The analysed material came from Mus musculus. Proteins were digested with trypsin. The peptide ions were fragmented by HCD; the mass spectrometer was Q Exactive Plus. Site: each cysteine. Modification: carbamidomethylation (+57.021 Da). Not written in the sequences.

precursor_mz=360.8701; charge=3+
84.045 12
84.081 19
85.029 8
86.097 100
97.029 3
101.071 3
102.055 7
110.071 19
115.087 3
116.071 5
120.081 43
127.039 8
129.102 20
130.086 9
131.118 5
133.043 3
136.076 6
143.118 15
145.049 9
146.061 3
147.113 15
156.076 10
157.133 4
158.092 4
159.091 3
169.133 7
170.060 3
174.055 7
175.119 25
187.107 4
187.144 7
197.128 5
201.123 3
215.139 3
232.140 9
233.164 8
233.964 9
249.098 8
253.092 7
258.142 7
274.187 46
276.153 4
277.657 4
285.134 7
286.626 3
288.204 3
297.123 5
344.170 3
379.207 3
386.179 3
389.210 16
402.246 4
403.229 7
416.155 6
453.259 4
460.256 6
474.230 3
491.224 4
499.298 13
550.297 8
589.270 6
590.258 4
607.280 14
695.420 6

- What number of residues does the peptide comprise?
  Length: 9 residues.

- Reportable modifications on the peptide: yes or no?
  No, none to report.

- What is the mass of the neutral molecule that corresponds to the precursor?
  1079.588 Da, which is the difference m/z − 1.00728 multiplied by 3.

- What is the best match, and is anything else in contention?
  TFHPVPNLR [0.99]

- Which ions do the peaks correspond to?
  175.12  y1 +R
288.20  y2 +L
402.25  y3 +N
499.30  y4 +P
695.42  y6 +PV
386.18  b3 +TFH
158.09  y1-NH3
86.10  L/I immonium
110.07  H immonium
120.08  F immonium

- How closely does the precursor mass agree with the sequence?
  Calculated m/z 360.8698 implies an error of +0.8 ppm.

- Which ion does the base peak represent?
  The peak at m/z 86.097 is assigned to L/I immonium, which represents the immonium ion of leucine or isoleucine.

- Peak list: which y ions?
  y1, y2, y3, y4 and y6.

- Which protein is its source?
  Leucine-rich repeat transmembrane neuronal protein 4 (Lrrtm4, Q80XG9), residues 128 to 136.